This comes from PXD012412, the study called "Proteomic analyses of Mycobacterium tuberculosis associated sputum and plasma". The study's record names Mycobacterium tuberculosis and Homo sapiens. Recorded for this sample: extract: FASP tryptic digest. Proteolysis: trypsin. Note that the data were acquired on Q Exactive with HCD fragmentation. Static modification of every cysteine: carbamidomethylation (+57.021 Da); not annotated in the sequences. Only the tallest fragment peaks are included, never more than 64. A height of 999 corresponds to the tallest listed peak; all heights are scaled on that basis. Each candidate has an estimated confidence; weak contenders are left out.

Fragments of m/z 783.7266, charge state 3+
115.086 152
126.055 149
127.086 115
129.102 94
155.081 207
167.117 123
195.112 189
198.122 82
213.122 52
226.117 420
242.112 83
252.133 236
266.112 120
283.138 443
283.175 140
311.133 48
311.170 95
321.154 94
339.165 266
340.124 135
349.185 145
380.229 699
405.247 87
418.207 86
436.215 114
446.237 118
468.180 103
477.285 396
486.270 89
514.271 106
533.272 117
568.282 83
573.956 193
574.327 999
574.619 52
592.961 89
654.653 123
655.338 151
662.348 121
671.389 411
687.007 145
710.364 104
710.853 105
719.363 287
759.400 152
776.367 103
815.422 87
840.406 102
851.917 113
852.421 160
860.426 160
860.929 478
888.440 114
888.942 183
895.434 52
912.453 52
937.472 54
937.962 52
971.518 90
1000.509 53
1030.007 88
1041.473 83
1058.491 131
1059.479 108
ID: no reliable match